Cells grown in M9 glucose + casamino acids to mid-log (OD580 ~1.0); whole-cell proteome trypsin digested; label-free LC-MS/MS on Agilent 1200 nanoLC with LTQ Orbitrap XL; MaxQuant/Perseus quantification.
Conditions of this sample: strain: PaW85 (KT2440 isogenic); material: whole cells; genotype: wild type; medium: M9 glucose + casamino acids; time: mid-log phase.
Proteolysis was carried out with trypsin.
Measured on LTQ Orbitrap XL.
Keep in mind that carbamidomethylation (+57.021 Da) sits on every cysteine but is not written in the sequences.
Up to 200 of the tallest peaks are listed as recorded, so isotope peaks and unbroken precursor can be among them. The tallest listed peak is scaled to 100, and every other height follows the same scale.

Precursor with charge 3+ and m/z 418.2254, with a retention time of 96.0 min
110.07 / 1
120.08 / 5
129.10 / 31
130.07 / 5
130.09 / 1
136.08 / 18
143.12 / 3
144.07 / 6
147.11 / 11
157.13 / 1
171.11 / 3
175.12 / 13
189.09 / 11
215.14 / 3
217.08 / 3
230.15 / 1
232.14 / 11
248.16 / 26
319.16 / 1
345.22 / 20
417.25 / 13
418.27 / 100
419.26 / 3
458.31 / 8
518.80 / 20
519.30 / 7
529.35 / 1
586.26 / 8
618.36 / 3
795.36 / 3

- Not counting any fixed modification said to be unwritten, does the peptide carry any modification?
  No modification to report.

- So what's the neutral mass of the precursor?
  (m/z − 1.00728) × 3 = 1251.654 Da.

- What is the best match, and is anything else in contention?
  DTTRYSALIGR
Conf.: 0.99

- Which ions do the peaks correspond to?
  518.80 → y9++
345.22 → y3
136.08 → imm Y
175.12 → y1
189.09 → a2
232.14 → y2
458.31 → y4
519.30 → y9++ 13C
171.11 → internal IG
795.36 → b7
143.12 → internal IG-CO
217.08 → b2
529.35 → y5

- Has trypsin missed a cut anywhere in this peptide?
  It contains 1, located after R4.

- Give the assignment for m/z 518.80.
  The peak at m/z 518.80 is assigned to y9++, which represents the last 9 residues (TRYSALIGR), charge 2+.

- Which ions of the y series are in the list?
  y1, y2, y3, y4, y5 and y9.